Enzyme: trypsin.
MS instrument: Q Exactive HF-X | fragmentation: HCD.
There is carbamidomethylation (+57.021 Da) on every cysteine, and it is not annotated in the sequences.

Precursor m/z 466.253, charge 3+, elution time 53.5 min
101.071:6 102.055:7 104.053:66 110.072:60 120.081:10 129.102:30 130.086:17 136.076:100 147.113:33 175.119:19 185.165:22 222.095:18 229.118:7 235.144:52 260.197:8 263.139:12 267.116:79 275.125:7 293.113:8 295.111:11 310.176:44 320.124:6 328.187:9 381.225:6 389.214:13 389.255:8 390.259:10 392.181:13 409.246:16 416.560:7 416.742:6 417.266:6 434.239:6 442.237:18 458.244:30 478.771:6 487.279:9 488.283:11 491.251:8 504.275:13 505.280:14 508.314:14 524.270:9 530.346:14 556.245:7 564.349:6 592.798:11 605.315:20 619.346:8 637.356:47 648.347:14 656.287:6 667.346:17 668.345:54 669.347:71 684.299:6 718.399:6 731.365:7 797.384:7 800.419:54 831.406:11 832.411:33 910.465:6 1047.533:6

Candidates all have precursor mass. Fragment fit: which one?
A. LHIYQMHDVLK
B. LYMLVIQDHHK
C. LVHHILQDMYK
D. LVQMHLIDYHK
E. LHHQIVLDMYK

Selected: C, LVHHILQDMYK. Matched b and y ions by option: 3 for A, 1 for B, 11 for C, 2 for D and 5 for E.

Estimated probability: 99%
Fragment matches:
m/z 147.113: y(1) +K
m/z 310.176: y(2) +Y
m/z 556.245: y(4) +DM
m/z 684.299: y(5) +Q
m/z 797.384: y(6) +L
m/z 910.465: y(7) +I
m/z 1047.533: y(8) +H
m/z 524.270: y(8)(2+)
m/z 592.798: y(9)(2+) +H
m/z 487.279: b(4)
m/z 478.771: b(8)(2+)
m/z 129.102: y(1)-H2O
m/z 130.086: y(1)-NH3
m/z 185.165: a(2)
m/z 101.071: imm(Q)
m/z 104.053: imm(M)
m/z 110.072: imm(H)
m/z 136.076: imm(Y)